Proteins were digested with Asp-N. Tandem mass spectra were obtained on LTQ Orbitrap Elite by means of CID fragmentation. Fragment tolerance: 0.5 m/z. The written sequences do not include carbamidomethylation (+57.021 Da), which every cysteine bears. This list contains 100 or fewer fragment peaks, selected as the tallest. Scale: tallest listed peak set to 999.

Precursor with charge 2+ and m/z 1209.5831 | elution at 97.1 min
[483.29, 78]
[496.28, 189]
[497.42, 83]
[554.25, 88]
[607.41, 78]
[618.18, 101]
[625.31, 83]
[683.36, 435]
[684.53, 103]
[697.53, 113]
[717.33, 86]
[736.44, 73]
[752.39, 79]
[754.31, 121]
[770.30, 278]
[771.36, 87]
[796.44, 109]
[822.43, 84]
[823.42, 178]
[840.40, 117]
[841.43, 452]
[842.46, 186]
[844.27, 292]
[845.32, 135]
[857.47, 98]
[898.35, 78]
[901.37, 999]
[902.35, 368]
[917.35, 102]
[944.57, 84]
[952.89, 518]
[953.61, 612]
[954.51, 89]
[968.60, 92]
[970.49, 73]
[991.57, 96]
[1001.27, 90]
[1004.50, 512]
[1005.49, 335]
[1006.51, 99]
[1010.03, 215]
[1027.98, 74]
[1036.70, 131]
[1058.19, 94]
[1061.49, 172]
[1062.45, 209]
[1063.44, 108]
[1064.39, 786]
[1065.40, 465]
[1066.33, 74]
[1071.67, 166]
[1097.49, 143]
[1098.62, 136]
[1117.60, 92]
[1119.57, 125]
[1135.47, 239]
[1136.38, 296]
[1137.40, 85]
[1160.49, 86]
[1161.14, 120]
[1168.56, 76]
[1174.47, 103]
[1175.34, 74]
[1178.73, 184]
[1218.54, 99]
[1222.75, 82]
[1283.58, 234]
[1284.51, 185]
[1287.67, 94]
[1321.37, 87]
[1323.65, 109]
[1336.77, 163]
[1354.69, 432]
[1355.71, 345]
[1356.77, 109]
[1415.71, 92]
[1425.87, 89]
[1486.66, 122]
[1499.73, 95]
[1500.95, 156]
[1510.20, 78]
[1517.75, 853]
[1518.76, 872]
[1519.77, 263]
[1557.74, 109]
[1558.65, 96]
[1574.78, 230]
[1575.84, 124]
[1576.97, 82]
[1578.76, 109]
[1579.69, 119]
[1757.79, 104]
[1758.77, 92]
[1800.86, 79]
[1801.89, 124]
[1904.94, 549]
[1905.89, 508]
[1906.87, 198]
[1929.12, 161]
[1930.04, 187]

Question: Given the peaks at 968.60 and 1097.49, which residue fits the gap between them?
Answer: Gap 128.89: glutamate (E), residue mass 129.04.

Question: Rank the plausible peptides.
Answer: DLATLPGTAKEVSAYGPEGAAAAEE, probability 99%

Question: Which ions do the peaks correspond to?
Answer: 901.37 is y10 | 1518.76 is b15 iso1 | 1517.75 is b15 | 1064.39 is y11 | 1904.94 is y20 | 952.89 is y20 2+ | 1905.89 is y20 iso1 | 1065.40 is y11 iso1 | 1354.69 is b14 | 902.35 is y10 iso1 | 1355.71 is b14 iso1 | 844.27 is y9 | 1135.47 is y12 | 1283.58 is b13 | 1574.78 is b16 | 496.28 is b5-H2O | 1284.51 is b13 iso1 | 1071.67 is b23 2+ | 1336.77 is b14-H2O | 1097.49 is b11 | 845.32 is y9 iso1 | 1575.84 is b16 iso1 | 1579.69 is y16 iso1 | 840.40 is b9 | 1557.74 is b16-NH3 | 1578.76 is y16 | 618.18 is y7 | 1558.65 is b16-NH3 iso1 | 1499.73 is b15-H2O | 968.60 is b10 | 822.43 is b9-H2O | 497.42 is b5-H2O iso1 | 1800.86 is b18 | 752.39 is b8-NH3 | 1168.56 is a12

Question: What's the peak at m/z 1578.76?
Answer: m/z 1578.76 is due to y16, that is, the last 16 residues (KEVSAYGPEGAAAAEE), charge 1+.